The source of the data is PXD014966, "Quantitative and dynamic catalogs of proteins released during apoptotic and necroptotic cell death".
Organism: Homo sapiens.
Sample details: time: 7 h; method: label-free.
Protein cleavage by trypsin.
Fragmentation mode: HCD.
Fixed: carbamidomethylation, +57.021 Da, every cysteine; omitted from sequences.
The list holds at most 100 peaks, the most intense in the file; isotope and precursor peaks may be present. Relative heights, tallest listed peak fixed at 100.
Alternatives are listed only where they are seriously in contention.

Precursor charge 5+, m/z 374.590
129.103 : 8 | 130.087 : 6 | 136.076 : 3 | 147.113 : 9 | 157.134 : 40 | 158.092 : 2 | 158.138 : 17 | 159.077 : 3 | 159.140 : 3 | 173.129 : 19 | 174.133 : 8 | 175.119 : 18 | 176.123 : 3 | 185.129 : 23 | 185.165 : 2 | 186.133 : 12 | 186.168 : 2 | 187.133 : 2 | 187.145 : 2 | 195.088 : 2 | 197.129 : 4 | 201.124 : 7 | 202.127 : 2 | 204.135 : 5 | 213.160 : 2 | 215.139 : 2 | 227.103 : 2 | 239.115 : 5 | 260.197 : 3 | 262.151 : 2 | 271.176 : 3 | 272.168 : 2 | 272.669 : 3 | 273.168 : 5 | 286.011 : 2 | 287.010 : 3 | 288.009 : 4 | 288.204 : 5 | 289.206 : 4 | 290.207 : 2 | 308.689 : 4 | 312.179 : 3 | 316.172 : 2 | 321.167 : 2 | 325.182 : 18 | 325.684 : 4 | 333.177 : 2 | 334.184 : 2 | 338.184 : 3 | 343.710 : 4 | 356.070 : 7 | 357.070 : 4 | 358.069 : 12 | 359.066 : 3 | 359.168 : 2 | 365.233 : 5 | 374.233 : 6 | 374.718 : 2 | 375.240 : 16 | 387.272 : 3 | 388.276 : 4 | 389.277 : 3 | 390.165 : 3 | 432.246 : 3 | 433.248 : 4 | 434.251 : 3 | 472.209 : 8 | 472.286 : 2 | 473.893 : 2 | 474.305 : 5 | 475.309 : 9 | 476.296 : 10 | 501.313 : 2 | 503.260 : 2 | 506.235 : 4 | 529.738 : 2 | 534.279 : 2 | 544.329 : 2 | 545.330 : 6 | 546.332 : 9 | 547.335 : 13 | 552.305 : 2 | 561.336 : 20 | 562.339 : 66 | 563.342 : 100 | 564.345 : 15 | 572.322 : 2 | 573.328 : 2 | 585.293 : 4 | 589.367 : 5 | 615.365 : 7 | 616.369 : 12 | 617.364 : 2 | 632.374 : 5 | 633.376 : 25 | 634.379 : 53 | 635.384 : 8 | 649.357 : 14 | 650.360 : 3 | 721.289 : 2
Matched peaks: 175.12: y1, 312.18: y2, 472.21: y3, 585.29: y4, 215.14: b2, 158.09: y1-NH3, 197.13: b2-H2O, 334.18: b3-H2O, 187.15: a2, 176.12: y1 13C
Leading candidate: LTHVPQGHDGELLCHR
Posterior probability: 90%
Formula: C79H125N27O24S | Bond coverage: 5 of 15 | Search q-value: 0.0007 | From protein: Epididymis-specific alpha-mannosidase (MAN2B2, Q9Y2E5) | Location: 684-699 | Species: Homo sapiens | Observed mass: 1867.914 Da